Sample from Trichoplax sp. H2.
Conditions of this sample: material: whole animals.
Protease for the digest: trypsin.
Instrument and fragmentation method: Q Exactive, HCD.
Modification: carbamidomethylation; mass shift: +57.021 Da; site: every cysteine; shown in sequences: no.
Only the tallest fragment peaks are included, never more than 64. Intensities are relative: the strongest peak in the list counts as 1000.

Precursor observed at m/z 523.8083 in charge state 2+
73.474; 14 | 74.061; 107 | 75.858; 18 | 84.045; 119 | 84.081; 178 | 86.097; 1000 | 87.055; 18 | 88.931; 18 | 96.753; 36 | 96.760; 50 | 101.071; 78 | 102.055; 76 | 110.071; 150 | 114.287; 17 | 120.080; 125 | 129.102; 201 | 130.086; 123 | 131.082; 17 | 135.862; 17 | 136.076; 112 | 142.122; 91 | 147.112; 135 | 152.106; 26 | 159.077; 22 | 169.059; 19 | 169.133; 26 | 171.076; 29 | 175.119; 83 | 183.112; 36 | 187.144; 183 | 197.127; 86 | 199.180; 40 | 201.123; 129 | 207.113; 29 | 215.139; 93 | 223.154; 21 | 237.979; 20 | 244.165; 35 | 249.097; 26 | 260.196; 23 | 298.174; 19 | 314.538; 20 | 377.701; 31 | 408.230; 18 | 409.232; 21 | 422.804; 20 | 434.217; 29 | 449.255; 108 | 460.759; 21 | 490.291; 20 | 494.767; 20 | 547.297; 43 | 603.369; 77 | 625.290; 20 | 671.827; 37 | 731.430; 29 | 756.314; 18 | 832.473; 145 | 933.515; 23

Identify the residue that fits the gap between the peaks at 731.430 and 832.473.
The gap amounts to 101.043; the matching residue is threonine (T) at residue mass 101.048.

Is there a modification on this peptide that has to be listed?
None to report.

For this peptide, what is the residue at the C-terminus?
Lysine (K)

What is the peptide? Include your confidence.
1. LTTQLETIK (firm, 99%)

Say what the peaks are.
74.061,imm(T)
84.045,imm(E-H2O)
84.081,imm(K-NH3)
86.097,imm(L/I)
101.071,imm(Q)
102.055,imm(E)
129.102,y1-H2O
130.086,y1-NH3
147.112,y1
187.144,a2
197.127,b2-H2O
215.139,b2
260.196,y2
298.174,b3-H2O
408.230,y7-NH3++
490.291,y4
603.369,y5
731.430,y6
832.473,y7
933.515,y8

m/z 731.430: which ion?
The peak at m/z 731.430 is y6: the last 6 residues (QLETIK), charge 1+.

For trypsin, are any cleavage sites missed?
None.

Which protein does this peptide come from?
Sugar phosphate phosphatase (TRIADDRAFT_51013, B3SAB3, Trichoplax adhaerens), residues 203 to 211.